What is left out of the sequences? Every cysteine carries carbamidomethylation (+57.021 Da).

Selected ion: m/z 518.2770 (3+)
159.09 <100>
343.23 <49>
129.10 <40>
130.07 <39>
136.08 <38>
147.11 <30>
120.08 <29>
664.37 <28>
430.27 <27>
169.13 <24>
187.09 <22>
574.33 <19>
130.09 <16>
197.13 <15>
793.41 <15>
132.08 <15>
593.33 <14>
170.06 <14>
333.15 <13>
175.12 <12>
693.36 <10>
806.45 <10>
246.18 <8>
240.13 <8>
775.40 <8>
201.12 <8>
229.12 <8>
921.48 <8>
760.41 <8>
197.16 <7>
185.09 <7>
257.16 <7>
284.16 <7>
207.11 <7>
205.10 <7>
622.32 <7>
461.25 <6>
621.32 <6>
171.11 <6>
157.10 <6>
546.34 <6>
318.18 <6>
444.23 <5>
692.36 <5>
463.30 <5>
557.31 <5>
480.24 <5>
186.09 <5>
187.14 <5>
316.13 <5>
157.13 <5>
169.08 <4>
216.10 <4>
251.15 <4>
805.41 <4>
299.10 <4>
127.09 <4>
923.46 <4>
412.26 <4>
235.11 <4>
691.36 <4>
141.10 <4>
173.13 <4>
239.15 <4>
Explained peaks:
120.08: b2-H2O++
129.10: y1-H2O
130.09: y1-NH3
136.08: imm. Y
147.11: y1
157.10: int. SP-CO
159.09: imm. W
169.13: int. PV-CO
185.09: int. SP
186.09: int. QG
197.13: int. PV
205.10: int. GF
207.11: int. AY-CO
235.11: int. AY
239.15: b2-H2O
240.13: b2-NH3
246.18: y2
257.16: b2
284.16: int. SPV
316.13: int. WE
318.18: int. GFL
333.15: int. QGF
343.23: y3
412.26: y4-H2O
430.27: y4
444.23: b4-NH3
461.25: b4
546.34: a5
557.31: b5-NH3
574.33: b5
593.33: y5
664.37: y6
760.41: b6
775.40: y7-H2O
793.41: y7
First choice: KQGFLWEAYSPVK
Match confidence: 99%
Theoretical neutral mass: 1551.8086 Da
Precursor error: +0.4 ppm
Explained intensity: 71%
Cleavages seen: 10 of 12
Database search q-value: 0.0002

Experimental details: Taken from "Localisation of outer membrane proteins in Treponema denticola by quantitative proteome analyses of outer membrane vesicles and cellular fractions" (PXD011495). Source species: Treponema denticola ATCC 35405. Experimental condition: strain: ATCC 35405. Proteins were cut into peptides with trypsin. Instrument of acquisition: Q Exactive.